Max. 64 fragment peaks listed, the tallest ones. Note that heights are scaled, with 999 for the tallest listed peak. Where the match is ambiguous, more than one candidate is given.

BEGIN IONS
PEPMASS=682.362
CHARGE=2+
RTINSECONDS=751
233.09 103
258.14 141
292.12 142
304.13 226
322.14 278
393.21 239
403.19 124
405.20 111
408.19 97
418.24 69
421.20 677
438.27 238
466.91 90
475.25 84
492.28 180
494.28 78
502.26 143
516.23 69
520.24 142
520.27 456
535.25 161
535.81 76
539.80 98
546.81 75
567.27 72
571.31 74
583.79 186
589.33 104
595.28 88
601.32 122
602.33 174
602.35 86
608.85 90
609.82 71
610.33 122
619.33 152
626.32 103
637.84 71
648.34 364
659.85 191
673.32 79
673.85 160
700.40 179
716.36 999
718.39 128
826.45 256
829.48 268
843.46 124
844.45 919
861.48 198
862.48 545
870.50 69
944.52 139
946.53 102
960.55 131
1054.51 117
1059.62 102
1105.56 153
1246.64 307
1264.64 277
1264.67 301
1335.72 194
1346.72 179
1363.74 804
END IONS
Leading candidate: YSAVVPVIQ(-nh3)YNK
Certainty: very low
Competing matches: YSAVVPVIQYN(-nh3)K (very low)
Explained peaks (best match):
b2-H2O: 233.09
b3-H2O: 304.13
b3: 322.14
a4: 393.21
b4-H2O: 403.19
b4: 421.20
a5: 492.28
b5-H2O: 502.26
b5: 520.27
y4: 535.25
y5: 648.34
parent-NH3 2+: 673.85
b8: 829.48
y7: 844.45

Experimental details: Digestion enzyme: trypsin. Note that the data were acquired on timsTOF Pro with CID fragmentation.